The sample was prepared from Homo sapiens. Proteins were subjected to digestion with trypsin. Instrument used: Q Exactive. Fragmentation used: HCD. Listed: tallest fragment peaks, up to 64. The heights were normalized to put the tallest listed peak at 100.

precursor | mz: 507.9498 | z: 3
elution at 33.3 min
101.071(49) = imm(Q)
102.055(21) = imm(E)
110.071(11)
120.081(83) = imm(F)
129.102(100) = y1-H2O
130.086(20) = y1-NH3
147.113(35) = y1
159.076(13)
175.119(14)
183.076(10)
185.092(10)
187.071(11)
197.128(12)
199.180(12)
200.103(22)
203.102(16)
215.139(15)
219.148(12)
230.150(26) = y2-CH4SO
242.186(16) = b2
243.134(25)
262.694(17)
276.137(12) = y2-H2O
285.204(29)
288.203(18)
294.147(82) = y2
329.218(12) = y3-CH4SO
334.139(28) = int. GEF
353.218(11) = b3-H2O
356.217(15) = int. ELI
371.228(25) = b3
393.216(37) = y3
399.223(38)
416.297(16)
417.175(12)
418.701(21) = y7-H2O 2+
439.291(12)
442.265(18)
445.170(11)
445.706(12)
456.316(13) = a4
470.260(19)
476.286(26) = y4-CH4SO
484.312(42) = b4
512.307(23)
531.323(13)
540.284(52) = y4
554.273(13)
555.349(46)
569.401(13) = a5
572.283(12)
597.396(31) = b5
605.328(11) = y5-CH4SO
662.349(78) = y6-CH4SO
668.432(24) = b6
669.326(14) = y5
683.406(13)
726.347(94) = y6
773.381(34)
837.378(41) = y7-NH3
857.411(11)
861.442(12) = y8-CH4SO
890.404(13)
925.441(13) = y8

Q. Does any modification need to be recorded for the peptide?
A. Yes, report oxidation on M12.

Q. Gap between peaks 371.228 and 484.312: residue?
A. Difference 113.084, in line with leucine or isoleucine (L/I) (residue mass 113.084).

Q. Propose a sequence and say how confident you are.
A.
1. IKELIAQGEFVM(ox)K, 99%